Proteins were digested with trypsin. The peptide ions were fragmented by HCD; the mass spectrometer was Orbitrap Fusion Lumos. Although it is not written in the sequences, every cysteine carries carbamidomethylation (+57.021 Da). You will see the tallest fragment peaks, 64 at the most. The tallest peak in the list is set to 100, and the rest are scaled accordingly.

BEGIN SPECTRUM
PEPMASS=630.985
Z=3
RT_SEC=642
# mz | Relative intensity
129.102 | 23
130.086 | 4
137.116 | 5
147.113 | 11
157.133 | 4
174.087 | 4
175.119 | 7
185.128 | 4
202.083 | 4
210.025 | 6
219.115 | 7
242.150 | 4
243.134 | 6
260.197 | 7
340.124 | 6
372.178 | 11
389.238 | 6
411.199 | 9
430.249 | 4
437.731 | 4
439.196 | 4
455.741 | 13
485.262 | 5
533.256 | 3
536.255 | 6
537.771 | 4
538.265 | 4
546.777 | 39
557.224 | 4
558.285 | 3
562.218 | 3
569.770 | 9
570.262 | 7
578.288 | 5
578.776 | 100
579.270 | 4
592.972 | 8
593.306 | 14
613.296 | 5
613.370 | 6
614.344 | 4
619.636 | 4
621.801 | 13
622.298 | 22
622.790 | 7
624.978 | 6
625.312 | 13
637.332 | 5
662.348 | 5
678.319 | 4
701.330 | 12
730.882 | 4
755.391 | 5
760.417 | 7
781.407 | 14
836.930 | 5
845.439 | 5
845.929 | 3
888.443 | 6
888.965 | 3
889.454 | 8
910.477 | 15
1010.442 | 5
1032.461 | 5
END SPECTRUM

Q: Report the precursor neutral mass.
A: 1889.933 Da, calculated as (m/z − 1.00728) × 3.

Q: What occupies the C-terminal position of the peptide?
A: That is lysine (K).

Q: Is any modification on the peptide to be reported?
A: No, there is none to report.

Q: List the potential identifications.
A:
- NSQTNKTEEVKEENLK | very high, 99%

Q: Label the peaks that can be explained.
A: 129.10 = y1-H2O | 130.09 = y1-NH3 | 147.11 = y1 | 174.09 = a2 | 202.08 = b2 | 260.20 = y2 | 430.25 = y7^2+ | 592.97 = y15^3+ | 593.31 = y15^3+ isotope | 621.80 = b11-NH3^2+ | 624.98 = parent-H2O^3+ | 625.31 = parent-NH3^3+ | 730.88 = y12^2+ | 760.42 = y6 | 781.41 = y13^2+ | 836.93 = y14-NH3^2+ | 845.44 = y14^2+ | 1032.46 = b9